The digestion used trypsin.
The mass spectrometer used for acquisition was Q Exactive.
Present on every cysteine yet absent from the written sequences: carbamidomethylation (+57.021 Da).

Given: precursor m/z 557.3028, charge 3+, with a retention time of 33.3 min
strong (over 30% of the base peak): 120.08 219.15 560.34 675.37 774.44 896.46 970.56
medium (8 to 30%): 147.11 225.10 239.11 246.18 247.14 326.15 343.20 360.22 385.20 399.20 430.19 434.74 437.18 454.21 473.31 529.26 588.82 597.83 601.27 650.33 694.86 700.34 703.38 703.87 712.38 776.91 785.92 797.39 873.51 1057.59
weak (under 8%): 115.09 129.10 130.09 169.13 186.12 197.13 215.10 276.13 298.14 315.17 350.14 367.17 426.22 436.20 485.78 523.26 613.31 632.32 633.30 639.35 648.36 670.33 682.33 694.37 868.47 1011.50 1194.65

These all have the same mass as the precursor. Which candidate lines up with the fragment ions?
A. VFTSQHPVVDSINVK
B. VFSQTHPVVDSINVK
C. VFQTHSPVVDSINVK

C; VFQTHSPVVDSINVK.

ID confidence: 0.99
Annotated peaks: 120.08 [Imm-F] | 219.15 [a2] | 675.37 [y6] | 774.44 [y7] | 970.56 [y9] | 560.34 [y5] | 896.46 [b8] | 785.92 [y14²⁺] | 700.34 [b6] | 703.87 [y13-H2O²⁺ iso1] | 247.14 [b2] | 1057.59 [y10] | 360.22 [y3] | 703.38 [y13-H2O²⁺] | 147.11 [y1] | 246.18 [y2] | 776.91 [y14-H2O²⁺] | 239.11 [int(TH)] | 225.10 [int(HS)] | 797.39 [b7] | 430.19 [int(DSIN)] | 597.83 [y11²⁺] | 588.82 [y11-H2O²⁺] | 326.15 [int(THS)] | 473.31 [y4] | 343.20 [y3-NH3] | 454.21 [int(QTHS)] | 873.51 [y8] | 712.38 [y13²⁺] | 399.20 [b7²⁺] | 682.33 [b6-H2O] | 648.36 [y12²⁺] | 276.13 [int(FQ)] | 169.13 [int(PV-CO)] | 129.10 [y1-H2O] | 639.35 [y12-H2O²⁺] | 315.17 [int(SIN)] | 367.17 [int(QTH)] | 613.31 [b5] | 197.13 [int(PV)] | 130.09 [y1-NH3] | 1194.65 [y11] | 485.78 [y9²⁺] | 868.47 [a8] | 215.10 [int(VD)]